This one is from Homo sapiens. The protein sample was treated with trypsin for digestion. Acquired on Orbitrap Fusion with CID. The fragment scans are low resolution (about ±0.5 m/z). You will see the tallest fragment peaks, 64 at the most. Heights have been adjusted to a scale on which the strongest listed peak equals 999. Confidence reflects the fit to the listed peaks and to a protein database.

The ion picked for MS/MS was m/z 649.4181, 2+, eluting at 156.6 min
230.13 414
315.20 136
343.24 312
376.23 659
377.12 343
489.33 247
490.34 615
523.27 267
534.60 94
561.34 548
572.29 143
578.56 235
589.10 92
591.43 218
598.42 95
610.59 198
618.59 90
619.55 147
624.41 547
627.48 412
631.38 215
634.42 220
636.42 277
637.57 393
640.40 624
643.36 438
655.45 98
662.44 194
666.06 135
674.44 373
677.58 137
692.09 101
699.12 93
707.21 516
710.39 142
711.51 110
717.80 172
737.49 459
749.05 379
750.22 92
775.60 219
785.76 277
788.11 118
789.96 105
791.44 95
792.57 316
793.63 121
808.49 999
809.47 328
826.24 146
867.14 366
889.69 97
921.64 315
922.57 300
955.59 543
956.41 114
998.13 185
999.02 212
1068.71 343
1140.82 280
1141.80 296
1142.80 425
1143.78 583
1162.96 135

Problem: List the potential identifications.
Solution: (+229.16)-FLALTFK(+229.16)
Confidence in the match: 99%

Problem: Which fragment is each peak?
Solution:
y1 376.23
b2 490.34
y2 523.27
b3 561.34
y3 624.41
precursor-H2O++ 640.40
b4 674.44
y4 737.49
b5 775.60
y5-NH3 791.44
y5 808.49
y5 iso1 809.47
y6 921.64

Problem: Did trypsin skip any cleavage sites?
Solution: Missed sites: 0.